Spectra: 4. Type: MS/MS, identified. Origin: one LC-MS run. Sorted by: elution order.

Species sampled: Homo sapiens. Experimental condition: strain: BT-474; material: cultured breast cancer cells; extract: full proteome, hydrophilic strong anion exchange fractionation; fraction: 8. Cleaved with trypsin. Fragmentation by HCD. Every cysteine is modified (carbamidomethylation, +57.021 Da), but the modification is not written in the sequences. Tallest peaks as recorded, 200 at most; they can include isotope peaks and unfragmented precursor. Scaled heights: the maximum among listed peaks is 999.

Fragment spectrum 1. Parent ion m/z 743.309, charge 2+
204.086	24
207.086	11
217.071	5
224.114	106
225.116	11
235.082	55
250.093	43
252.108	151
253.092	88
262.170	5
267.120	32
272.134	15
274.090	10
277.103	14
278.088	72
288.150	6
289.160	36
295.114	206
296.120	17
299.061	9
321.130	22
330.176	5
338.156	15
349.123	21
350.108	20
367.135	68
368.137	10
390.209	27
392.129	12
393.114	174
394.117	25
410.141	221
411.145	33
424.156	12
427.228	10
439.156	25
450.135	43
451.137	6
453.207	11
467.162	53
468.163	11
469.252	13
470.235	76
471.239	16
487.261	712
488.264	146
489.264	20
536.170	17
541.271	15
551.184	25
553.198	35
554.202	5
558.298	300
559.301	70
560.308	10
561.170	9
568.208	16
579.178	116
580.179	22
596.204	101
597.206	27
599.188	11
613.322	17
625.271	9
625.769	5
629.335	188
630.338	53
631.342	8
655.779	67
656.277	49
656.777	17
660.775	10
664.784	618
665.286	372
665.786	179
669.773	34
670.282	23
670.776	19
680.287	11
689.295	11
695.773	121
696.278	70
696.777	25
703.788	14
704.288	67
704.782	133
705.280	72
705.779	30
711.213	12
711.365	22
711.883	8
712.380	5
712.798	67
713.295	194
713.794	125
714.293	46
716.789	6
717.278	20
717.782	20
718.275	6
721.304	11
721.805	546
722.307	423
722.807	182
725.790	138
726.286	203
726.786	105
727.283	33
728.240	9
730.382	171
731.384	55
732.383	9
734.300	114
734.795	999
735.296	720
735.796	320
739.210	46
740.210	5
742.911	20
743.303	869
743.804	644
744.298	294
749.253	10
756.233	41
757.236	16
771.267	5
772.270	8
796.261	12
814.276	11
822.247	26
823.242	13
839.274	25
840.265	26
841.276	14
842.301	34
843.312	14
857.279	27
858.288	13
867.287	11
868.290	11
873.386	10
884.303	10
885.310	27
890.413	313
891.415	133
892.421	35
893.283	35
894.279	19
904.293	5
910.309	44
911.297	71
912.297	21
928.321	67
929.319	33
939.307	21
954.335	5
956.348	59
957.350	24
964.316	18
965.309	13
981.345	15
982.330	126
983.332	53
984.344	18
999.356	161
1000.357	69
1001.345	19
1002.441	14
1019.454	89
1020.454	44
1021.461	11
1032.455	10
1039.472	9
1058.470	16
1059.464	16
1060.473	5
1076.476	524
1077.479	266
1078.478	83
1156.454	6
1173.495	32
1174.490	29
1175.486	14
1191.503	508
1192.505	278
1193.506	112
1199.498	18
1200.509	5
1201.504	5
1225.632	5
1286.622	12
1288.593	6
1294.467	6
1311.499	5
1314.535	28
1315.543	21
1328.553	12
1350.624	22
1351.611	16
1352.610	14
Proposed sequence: (+43.01)-NHDGECTAAPTNR
Assignment confidence: almost certain, 99%
Bond coverage: 12 of 12
Taxon: Homo sapiens
Neutral mass: 1484.603 Da
Matched peaks: 289.160 -> y2 | 390.209 -> y3 | 487.261 -> y4 | 558.298 -> y5 | 629.335 -> y6 | 730.382 -> y7 | 890.413 -> y8 | 1019.454 -> y9 | 1076.476 -> y10 | 1191.503 -> y11 | 1328.553 -> y12 | 664.784 -> y12^2 | 295.114 -> b2 | 410.141 -> b3 | 467.162 -> b4 | 596.204 -> b5 | 756.233 -> b6 | 857.279 -> b7 | 928.321 -> b8 | 999.356 -> b9 | 1311.499 -> b12 | 272.134 -> y2-NH3 | 469.252 -> y4-H2O | 470.235 -> y4-NH3 | 541.271 -> y5-NH3 | 873.386 -> y8-NH3 | 1058.470 -> y10-H2O | 1173.495 -> y11-H2O | 655.779 -> y12-H2O^2 | 277.103 -> b2-H2O | 278.088 -> b2-NH3 | 392.129 -> b3-H2O | 393.114 -> b3-NH3 | 450.135 -> b4-NH3 | 579.178 -> b5-NH3 | 739.210 -> b6-NH3 | 839.274 -> b7-H2O | 910.309 -> b8-H2O | 911.297 -> b8-NH3 | 981.345 -> b9-H2O | 982.330 -> b9-NH3 | 1294.467 -> b12-NH3 | 267.120 -> a2 | 568.208 -> a5 | 728.240 -> a6 | 734.300 -> p-H2O^2 | 734.795 -> p-NH3^2 | 743.303 -> p^2 | 253.092 -> HD internal | 439.156 -> HDGE internal | 296.120 -> b2 13C | 394.117 -> b3-NH3 13C | 411.145 -> b3 13C | 451.137 -> b4-NH3 13C | 468.163 -> b4 13C | 471.239 -> y4-NH3 13C | 488.264 -> y4 13C | 489.264 -> y4 13C2 | 559.301 -> y5 13C | 560.308 -> y5 13C2 | 580.179 -> b5-NH3 13C | 597.206 -> b5 13C | 630.338 -> y6 13C | 631.342 -> y6 13C2 | 656.277 -> y12-H2O^2 13C | 656.777 -> y12-H2O^2 13C2 | 665.286 -> y12^2 13C | 665.786 -> y12^2 13C2 | 731.384 -> y7 13C | 732.383 -> y7 13C2 | 735.296 -> p-NH3^2 13C | 735.796 -> p-NH3^2 13C2 | 740.210 -> b6-NH3 13C | 743.804 -> p^2 13C | 757.236 -> b6 13C | 858.288 -> b7 13C | 891.415 -> y8 13C | 892.421 -> y8 13C2 | 912.297 -> b8-NH3 13C | 929.319 -> b8 13C | 983.332 -> b9-NH3 13C | 1000.357 -> b9 13C | 1020.454 -> y9 13C | 1021.461 -> y9 13C2 | 1059.464 -> y10-H2O 13C | 1060.473 -> y10-H2O 13C2 | 1077.479 -> y10 13C | 1078.478 -> y10 13C2 | 1174.490 -> y11-H2O 13C | 1175.486 -> y11-H2O 13C2 | 1192.505 -> y11 13C | 1193.506 -> y11 13C2

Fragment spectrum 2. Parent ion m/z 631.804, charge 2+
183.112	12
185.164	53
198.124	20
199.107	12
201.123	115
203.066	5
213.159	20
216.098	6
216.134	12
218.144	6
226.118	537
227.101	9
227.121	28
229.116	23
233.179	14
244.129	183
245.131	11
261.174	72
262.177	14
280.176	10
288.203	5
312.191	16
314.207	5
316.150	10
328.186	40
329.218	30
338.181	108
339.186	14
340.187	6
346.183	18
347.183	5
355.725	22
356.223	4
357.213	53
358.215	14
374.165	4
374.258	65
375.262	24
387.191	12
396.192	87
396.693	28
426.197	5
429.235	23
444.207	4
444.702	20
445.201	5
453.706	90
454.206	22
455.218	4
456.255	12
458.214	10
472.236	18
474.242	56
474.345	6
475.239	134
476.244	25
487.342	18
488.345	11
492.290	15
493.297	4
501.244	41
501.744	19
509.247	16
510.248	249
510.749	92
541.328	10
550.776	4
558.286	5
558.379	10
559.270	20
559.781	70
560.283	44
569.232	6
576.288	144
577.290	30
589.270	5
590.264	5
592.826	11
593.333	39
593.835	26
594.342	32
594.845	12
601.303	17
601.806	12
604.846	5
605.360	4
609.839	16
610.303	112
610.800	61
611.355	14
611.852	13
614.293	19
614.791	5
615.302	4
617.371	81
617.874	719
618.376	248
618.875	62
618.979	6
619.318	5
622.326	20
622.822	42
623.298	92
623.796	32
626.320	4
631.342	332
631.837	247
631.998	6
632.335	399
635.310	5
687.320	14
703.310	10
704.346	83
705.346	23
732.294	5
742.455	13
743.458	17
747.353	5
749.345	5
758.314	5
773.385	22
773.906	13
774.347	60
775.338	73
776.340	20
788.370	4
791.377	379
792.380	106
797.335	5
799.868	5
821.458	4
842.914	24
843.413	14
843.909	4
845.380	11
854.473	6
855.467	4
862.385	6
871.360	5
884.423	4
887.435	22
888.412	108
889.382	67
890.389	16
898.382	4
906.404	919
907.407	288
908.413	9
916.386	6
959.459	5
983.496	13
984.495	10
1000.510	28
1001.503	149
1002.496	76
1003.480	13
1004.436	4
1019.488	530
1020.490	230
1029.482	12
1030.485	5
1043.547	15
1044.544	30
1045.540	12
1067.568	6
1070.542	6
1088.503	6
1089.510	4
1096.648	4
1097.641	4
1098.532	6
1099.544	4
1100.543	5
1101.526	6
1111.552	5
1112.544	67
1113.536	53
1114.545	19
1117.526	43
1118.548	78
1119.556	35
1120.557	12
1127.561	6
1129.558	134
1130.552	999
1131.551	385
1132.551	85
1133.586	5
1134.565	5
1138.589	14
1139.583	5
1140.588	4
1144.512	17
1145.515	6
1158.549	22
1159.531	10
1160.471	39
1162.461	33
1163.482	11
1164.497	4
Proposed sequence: (+43.01)-TVIDSQTHYR
Assignment confidence: highly likely, 90%
Bond coverage: 9 of 9
Taxon: Homo sapiens
Neutral mass: 1261.593 Da
Matched peaks: 338.181 -> y2 | 475.239 -> y3 | 576.288 -> y4 | 704.346 -> y5 | 791.377 -> y6 | 396.192 -> y6^2 | 906.404 -> y7 | 453.706 -> y7^2 | 1019.488 -> y8 | 510.248 -> y8^2 | 1118.548 -> y9 | 559.781 -> y9^2 | 244.129 -> b2 | 357.213 -> b3 | 472.236 -> b4 | 559.270 -> b5 | 788.370 -> b7 | 1088.503 -> b9 | 458.214 -> y3-NH3 | 774.347 -> y6-NH3 | 387.191 -> y6-H2O^2 | 889.382 -> y7-NH3 | 444.702 -> y7-H2O^2 | 501.244 -> y8-H2O^2 | 1100.543 -> y9-H2O | 1101.526 -> y9-NH3 | 550.776 -> y9-H2O^2 | 226.118 -> b2-H2O | 216.134 -> a2 | 329.218 -> a3 | 623.298 -> p-NH3^2 | 185.164 -> VI-CO internal | 201.123 -> ID-CO internal | 203.066 -> DS internal | 213.159 -> VI internal | 216.098 -> SQ internal | 229.116 -> ID internal | 316.150 -> IDS internal | 328.186 -> VID internal | 444.207 -> IDSQ internal | 454.206 -> SQTH internal | 227.121 -> b2-H2O 13C | 245.131 -> b2 13C | 339.186 -> y2 13C | 340.187 -> y2 13C2 | 358.215 -> b3 13C | 396.693 -> y6^2 13C | 445.201 -> y7-H2O^2 13C | 476.244 -> y3 13C | 501.744 -> y8-H2O^2 13C | 510.749 -> y8^2 13C | 560.283 -> y9^2 13C | 577.290 -> y4 13C | 623.796 -> p-NH3^2 13C | 705.346 -> y5 13C | 792.380 -> y6 13C | 890.389 -> y7-NH3 13C | 907.407 -> y7 13C | 908.413 -> y7 13C2 | 1020.490 -> y8 13C | 1089.510 -> b9 13C | 1119.556 -> y9 13C | 1120.557 -> y9 13C2

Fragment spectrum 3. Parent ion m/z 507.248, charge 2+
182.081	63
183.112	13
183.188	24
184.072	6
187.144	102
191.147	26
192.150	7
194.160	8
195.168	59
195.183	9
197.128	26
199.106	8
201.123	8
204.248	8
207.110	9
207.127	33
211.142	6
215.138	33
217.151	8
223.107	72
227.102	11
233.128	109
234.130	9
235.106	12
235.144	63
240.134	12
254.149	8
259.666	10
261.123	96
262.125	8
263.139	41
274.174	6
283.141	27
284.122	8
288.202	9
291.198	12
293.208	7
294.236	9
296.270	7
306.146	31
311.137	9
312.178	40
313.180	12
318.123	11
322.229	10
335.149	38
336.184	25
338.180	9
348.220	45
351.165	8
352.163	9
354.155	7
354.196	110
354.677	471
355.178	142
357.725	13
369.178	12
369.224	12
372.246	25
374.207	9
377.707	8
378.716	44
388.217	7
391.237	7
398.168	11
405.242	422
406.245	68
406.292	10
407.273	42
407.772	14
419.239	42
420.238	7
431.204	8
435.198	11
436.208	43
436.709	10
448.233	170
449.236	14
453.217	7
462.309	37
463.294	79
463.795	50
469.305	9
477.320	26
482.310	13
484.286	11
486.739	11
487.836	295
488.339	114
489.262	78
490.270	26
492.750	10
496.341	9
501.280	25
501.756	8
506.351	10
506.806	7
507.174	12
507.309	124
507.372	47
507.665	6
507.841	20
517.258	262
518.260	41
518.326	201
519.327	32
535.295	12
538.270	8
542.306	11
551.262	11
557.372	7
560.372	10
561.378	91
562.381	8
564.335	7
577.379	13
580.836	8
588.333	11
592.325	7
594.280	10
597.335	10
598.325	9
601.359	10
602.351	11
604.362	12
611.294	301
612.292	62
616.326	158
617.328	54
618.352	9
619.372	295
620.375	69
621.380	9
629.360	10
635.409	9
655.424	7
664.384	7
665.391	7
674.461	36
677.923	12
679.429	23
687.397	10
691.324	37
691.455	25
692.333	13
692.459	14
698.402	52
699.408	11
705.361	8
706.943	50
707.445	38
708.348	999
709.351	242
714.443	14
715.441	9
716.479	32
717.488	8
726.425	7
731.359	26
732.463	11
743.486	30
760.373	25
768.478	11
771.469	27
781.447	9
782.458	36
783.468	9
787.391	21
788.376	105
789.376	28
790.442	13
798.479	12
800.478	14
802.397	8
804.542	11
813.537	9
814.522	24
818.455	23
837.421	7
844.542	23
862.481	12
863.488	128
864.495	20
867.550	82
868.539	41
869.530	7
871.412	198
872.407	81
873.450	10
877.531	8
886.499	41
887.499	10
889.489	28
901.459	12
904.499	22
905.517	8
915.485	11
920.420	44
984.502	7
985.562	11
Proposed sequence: (+43.01)-VYPYLCR
Assignment confidence: almost certain, 99%
Bond coverage: 5 of 6
Taxon: Homo sapiens
Neutral mass: 1012.481 Da
Matched peaks: 335.149 -> y2 | 448.233 -> y3 | 611.294 -> y4 | 708.348 -> y5 | 354.677 -> y5^2 | 871.412 -> y6 | 436.208 -> y6^2 | 306.146 -> b2 | 318.123 -> y2-NH3 | 431.204 -> y3-NH3 | 691.324 -> y5-NH3 | 374.207 -> PYL internal | 355.178 -> y5^2 13C | 436.709 -> y6^2 13C | 449.236 -> y3 13C | 612.292 -> y4 13C | 692.333 -> y5-NH3 13C | 709.351 -> y5 13C

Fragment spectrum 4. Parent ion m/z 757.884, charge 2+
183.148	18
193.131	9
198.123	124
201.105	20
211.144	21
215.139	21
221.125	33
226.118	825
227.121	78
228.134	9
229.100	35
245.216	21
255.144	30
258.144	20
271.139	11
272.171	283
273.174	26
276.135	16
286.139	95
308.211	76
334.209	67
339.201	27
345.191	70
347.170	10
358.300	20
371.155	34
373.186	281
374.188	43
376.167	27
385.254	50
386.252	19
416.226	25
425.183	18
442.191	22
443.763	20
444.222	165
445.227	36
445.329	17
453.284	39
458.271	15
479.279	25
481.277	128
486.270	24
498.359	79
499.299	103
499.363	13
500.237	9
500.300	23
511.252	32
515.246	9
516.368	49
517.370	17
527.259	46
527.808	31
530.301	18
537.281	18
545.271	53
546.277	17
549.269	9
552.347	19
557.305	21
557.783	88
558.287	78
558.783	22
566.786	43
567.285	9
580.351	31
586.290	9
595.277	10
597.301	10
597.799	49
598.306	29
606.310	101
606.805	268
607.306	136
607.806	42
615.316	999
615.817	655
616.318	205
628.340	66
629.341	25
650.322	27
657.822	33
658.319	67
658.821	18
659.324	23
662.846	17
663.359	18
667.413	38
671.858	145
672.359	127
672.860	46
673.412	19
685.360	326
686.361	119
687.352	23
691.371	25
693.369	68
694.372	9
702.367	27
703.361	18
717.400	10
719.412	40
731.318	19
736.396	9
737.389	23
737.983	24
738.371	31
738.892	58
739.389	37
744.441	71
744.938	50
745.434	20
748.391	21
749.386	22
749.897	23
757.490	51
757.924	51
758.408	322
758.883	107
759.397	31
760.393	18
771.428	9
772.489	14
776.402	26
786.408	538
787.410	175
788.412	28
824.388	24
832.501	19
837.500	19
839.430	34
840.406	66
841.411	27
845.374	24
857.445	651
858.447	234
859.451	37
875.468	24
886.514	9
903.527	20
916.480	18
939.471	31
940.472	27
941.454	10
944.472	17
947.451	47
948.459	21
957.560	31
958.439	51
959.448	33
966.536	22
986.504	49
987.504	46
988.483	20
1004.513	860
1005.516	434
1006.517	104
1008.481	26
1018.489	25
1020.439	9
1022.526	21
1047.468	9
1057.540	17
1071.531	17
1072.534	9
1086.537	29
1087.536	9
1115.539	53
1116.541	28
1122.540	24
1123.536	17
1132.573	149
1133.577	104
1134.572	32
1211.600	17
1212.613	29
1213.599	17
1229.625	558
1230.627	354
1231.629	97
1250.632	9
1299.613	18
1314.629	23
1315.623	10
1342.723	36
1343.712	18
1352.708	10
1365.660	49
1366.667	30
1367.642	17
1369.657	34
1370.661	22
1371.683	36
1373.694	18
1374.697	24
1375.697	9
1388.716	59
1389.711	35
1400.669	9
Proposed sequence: (+43.01)-ELPQFATGENLPR
Assignment confidence: almost certain, 99%
Bond coverage: 11 of 12
Taxon: Homo sapiens
Neutral mass: 1513.753 Da
Matched peaks: 272.171 -> y2 | 385.254 -> y3 | 499.299 -> y4 | 628.340 -> y5 | 685.360 -> y6 | 786.408 -> y7 | 857.445 -> y8 | 1004.513 -> y9 | 1132.573 -> y10 | 566.786 -> y10^2 | 1229.625 -> y11 | 615.316 -> y11^2 | 671.858 -> y12^2 | 286.139 -> b2 | 511.252 -> b4 | 658.319 -> b5 | 255.144 -> y2-NH3 | 839.430 -> y8-H2O | 986.504 -> y9-H2O | 1115.539 -> y10-NH3 | 557.783 -> y10-H2O^2 | 606.310 -> y11-H2O^2 | 606.805 -> y11-NH3^2 | 662.846 -> y12-H2O^2 | 258.144 -> a2 | 183.148 -> LP-CO internal | 198.123 -> PQ-CO internal | 211.144 -> LP internal | 226.118 -> PQ internal | 228.134 -> NL internal | 276.135 -> QF internal | 339.201 -> LPQ internal | 347.170 -> QFA internal | 373.186 -> PQF internal | 444.222 -> PQFA internal | 486.270 -> LPQF internal | 545.271 -> PQFAT internal | 227.121 -> PQ internal 13C | 273.174 -> y2 13C | 374.188 -> PQF internal 13C | 445.227 -> PQFA internal 13C | 500.300 -> y4 13C | 546.277 -> PQFAT internal 13C | 558.287 -> y10-H2O^2 13C | 558.783 -> y10-H2O^2 13C2 | 567.285 -> y10^2 13C | 607.306 -> y11-NH3^2 13C | 607.806 -> y11-NH3^2 13C2 | 615.817 -> y11^2 13C | 616.318 -> y11^2 13C2 | 629.341 -> y5 13C | 659.324 -> b5 13C | 672.359 -> y12^2 13C | 672.860 -> y12^2 13C2 | 686.361 -> y6 13C | 787.410 -> y7 13C | 788.412 -> y7 13C2 | 858.447 -> y8 13C | 859.451 -> y8 13C2 | 987.504 -> y9-H2O 13C | 1005.516 -> y9 13C | 1006.517 -> y9 13C2 | 1116.541 -> y10-NH3 13C | 1133.577 -> y10 13C | 1134.572 -> y10 13C2 | 1230.627 -> y11 13C | 1231.629 -> y11 13C2